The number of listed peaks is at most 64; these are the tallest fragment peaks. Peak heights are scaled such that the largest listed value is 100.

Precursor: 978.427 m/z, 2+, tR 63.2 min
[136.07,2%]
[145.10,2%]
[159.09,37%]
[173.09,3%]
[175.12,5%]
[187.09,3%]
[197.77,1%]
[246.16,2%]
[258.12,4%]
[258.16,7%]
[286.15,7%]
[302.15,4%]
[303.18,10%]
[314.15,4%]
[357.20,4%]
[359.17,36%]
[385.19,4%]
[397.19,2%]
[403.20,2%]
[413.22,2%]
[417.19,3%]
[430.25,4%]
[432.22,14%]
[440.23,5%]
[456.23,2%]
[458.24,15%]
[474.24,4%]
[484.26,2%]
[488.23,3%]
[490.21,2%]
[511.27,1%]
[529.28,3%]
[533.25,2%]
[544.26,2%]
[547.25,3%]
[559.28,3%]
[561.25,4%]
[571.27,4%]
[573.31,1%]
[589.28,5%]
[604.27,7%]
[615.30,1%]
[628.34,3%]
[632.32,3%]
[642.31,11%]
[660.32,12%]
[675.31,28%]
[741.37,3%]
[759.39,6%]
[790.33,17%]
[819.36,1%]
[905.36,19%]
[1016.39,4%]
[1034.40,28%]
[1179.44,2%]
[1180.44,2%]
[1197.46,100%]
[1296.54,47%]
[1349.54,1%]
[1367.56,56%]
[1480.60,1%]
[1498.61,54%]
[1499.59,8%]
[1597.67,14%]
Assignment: TAWVMAVYEDDAGDEQR, probability 0.99
Modifications: none
Formula: C83H122N22O31S
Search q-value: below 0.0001
Precursor neutral mass: 1954.839 Da
Residues the ladder does not order: T1-A2
What each peak is:
m/z 175.12: y1+
m/z 303.18: y2+
m/z 432.22: y3+
m/z 547.25: y4+
m/z 604.27: y5+
m/z 675.31: y6+
m/z 790.33: y7+
m/z 905.36: y8+
m/z 1034.40: y9+
m/z 1197.46: y10+
m/z 1296.54: y11+
m/z 1367.56: y12+
m/z 1498.61: y13+
m/z 1597.67: y14+
m/z 173.09: b2+
m/z 359.17: b3+
m/z 458.24: b4+
m/z 589.28: b5+
m/z 660.32: b6+
m/z 759.39: b7+
m/z 286.15: y2-NH3+
m/z 1016.39: y9-H2O+
m/z 1179.44: y10-H2O+
m/z 1180.44: y10-NH3+
m/z 1480.60: y13-H2O+
m/z 440.23: b4-H2O+
m/z 571.27: b5-H2O+
m/z 642.31: b6-H2O+
m/z 741.37: b7-H2O+
m/z 145.10: a2+
m/z 430.25: a4+
m/z 632.32: a6+
m/z 258.12: AW internal
m/z 302.15: VMA internal
m/z 417.19: WVM internal
m/z 488.23: AWVM internal
m/z 159.09: imm W

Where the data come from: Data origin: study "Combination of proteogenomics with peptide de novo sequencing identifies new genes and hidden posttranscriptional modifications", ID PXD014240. The sample analysed here came from Sordaria macrospora. Sample conditions: strain: R19027 (wild type); genotype: wild type; genome: PRJNA391581; material: mycelium; time: 7 days; medium: BMM liquid medium; method: trypsin digestion, pH 8. Enzyme used for proteolysis: trypsin.